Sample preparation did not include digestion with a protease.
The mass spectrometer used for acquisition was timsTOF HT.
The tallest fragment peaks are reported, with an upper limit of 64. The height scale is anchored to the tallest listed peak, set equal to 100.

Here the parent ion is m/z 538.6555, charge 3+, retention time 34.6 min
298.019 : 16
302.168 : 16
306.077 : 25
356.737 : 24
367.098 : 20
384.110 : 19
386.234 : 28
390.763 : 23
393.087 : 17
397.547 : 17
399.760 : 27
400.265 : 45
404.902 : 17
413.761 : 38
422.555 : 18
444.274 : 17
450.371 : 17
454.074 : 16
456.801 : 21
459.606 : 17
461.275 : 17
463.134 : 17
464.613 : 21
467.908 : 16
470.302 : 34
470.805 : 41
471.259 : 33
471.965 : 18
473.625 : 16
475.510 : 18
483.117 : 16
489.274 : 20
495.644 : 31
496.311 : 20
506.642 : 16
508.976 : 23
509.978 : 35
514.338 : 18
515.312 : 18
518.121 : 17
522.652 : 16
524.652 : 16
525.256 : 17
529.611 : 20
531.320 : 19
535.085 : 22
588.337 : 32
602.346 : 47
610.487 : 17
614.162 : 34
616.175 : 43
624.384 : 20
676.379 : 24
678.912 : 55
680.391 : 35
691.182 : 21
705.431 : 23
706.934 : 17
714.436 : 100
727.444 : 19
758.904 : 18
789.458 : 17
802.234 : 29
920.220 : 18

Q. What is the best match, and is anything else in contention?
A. (ac)-SSIIRKVISTTKAPA (good)

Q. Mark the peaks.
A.
386.234  y4
588.337  y6
495.644  y14+++
727.444  b6
413.761  b7++
470.302  b8++
678.912  b12++
714.436  b13++
705.431  b13-H2O++
302.168  a3